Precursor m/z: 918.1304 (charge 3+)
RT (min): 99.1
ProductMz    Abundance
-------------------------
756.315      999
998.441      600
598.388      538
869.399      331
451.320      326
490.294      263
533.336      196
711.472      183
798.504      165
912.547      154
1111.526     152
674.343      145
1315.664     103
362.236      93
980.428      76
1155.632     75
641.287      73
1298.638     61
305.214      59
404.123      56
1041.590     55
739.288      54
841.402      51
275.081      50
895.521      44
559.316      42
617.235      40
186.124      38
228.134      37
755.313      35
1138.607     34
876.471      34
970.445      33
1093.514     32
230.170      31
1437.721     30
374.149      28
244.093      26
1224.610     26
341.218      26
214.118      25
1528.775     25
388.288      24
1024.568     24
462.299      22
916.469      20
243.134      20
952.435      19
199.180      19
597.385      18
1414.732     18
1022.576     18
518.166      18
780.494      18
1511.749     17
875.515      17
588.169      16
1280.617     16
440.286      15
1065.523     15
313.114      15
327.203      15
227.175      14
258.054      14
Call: (+304.21)-GQC(+47.98)DLELINVC(+57.02)NENSLFK(+304.21)
Match probability: 90%
Error: -0.4 ppm
Explained intensity: 88%
Bonds covered: 17 of 17
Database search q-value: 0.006
Source protein: Clathrin heavy chain 1 (Cltc, P11442)
Residues: 924-941
Taxon: Rattus norvegicus
Observed mass: 2751.369 Da
Order not shown by the fragments: none
Fragment ions: 451.320 y1, 598.388 y2, 711.472 y3, 798.504 y4, 912.547 y5, 1041.590 y6, 1155.632 y7, 1315.664 y8, 1414.732 y9, 1528.775 y10, 362.236 b1, 490.294 b2, 641.287 b3, 756.315 b4, 869.399 b5, 998.441 b6, 1111.526 b7, 1224.610 b8, 1437.721 b10, 780.494 y4-H2O, 895.521 y5-NH3, 1024.568 y6-NH3, 1138.607 y7-NH3, 1298.638 y8-NH3, 1511.749 y10-NH3, 739.288 b4-NH3, 980.428 b6-H2O, 1093.514 b7-H2O, 462.299 a2, 841.402 a5, 970.445 a6, 186.124 int. NV-CO, 199.180 int. LI-CO, 214.118 int. NV, 227.175 int. LI, 228.134 int. IN, 243.134 int. LE, 244.093 int. NE, 275.081 int. C(+57.02)N, 327.203 int. INV, 341.218 int. LIN, 374.149 int. NVC(+57.02), 404.123 int. C(+57.02)NE, 440.286 int. LINV, 518.166 int. C(+57.02)NEN, 305.214 intact tag

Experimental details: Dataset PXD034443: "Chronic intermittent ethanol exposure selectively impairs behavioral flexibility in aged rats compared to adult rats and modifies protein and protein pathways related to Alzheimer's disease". The sample material stems from Rattus norvegicus. Sample details: material: hippocampus; time: young adult (8 weeks old at start); tmt mix: ethanol gavage and water gavage rats; fraction: 21. enzyme=trypsin. The spectra were recorded on Q Exactive HF.